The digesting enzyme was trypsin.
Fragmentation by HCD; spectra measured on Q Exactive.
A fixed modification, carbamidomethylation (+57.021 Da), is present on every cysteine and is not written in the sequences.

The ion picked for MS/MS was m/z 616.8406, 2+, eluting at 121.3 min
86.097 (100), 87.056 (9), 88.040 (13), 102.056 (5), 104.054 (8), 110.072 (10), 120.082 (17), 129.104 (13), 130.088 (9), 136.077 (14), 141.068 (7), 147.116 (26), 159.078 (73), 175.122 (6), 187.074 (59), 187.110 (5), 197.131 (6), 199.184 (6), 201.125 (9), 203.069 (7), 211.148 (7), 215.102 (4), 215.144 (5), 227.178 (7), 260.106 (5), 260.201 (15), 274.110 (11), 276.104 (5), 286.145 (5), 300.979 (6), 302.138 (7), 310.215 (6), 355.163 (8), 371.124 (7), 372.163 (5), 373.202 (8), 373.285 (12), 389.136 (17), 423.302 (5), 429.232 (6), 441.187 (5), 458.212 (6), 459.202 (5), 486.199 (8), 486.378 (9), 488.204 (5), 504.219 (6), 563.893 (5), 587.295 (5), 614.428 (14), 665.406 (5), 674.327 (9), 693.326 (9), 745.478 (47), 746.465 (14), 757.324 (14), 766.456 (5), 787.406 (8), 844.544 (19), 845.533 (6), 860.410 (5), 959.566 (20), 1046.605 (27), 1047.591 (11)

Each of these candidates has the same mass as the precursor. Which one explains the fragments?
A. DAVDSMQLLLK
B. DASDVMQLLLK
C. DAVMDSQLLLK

B fits best. Looking at matched b and y ions, we get 8 for A, 10 for B and 6 for C.

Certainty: 0.99
What each peak is:
86.097	imm. L/I
159.078	a2+
187.074	b2+
745.478	y6+
1046.605	y9+
147.116	y1+
959.566	y8+
844.544	y7+
389.136	b4+
260.201	y2+
614.428	y5+
129.104	y1-H2O+
88.040	a1+
373.285	y3+
274.110	b3+
130.088	y1-NH3+
486.378	y4+
104.054	imm. M
371.124	b4-H2O+
227.178	int LL
302.138	int SDV
203.069	int SD
199.184	int LL-CO
488.204	b5+